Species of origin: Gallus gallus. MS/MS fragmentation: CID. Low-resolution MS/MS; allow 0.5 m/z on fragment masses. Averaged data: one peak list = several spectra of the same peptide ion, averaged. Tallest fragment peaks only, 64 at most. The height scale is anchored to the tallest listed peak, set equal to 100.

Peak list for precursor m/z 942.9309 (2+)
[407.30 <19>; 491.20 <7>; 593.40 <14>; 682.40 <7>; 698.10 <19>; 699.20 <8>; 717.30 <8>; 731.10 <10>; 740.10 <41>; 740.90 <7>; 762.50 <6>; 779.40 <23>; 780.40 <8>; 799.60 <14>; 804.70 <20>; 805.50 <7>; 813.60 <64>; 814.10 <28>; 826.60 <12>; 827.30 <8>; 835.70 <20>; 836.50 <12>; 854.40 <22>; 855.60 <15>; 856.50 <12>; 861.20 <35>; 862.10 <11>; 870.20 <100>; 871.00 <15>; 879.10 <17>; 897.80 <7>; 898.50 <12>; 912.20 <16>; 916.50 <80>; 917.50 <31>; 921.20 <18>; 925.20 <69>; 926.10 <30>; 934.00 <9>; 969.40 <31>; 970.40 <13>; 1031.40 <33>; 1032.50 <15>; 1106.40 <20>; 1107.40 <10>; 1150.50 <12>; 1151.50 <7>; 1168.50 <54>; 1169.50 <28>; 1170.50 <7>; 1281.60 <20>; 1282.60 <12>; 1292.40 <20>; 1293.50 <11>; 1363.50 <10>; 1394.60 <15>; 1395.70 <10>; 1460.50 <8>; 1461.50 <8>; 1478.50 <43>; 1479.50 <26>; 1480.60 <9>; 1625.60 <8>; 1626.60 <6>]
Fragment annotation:
y3 +FLK 407.30
y5 +AD 593.40
y7 +GE 779.40
y8 +H 916.50
y9 +D 1031.40
y10 +H 1168.50
y11 +L 1281.60
y12 +L 1394.60
y12++ 698.10
y14++ +C[Carbamidomethyl]D 835.70
b4 491.20
b6 +LL 717.30
b7 +H 854.40
b8 +D 969.40
b9 +H 1106.40
b11 +GE 1292.40
b12 +A 1363.50
b12++ 682.40
b13 +D 1478.50
b13++ 740.10
b14 +F 1625.60
b14++ 813.60
b15++ +L 870.20
y8-H2O 898.50
y10-H2O 1150.50
b13-H2O 1460.50
parent-H2O++ 934.00
y7 iso1 780.40
b7 iso1 855.60
y8 iso1 917.50
b8 iso1 970.40
y9 iso1 1032.50
b9 iso1 1107.40
y10 iso1 1169.50
y11 iso1 1282.60
b11 iso1 1293.50
y12 iso1 1395.70
b13 iso1 1479.50
b14 iso1 1626.60
Possible identities:
#1 TNC[Carbamidomethyl]DLLHDHGEADFLK	0.99
PTMs: carbamidomethylation on C3; Molecular formula: C80H121N23O28S; Monoisotopic mass: 1883.8472 Da; Matched intensity: 70%; Organism: Gallus gallus